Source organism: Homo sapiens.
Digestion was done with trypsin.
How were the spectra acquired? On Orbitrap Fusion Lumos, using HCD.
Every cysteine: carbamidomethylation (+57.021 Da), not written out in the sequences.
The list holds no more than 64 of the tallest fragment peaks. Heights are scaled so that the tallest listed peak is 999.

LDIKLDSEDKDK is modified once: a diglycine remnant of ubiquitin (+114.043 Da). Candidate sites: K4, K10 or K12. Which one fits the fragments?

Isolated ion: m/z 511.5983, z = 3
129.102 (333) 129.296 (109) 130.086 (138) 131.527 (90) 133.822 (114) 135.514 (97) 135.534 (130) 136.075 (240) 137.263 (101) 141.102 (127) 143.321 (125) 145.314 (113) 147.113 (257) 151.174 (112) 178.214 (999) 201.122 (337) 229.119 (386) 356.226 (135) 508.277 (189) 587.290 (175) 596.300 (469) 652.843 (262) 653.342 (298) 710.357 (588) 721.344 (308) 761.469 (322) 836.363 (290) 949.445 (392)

A modification at K4 accounts for y6 at 721.344, y7 at 836.363 and y8 at 949.445, whereas one at K10 does not. Compatible with y6 at 721.344, y7 at 836.363 and y8 at 949.445: K4. Not compatible: K12. The answer is K4, corresponding to LDIK(+114.04)LDSEDKDK.

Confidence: secure, 99%
Annotation: y11^2+ 710.36 | y9^2+ 596.30 | y8 949.45 | b2 229.12 | a2 201.12 | y1-H2O 129.10 | y6 721.34 | y10^2+ isotope 653.34 | y7 836.36 | y10^2+ 652.84 | y1 147.11 | y9-H2O^2+ 587.29 | y1-NH3 130.09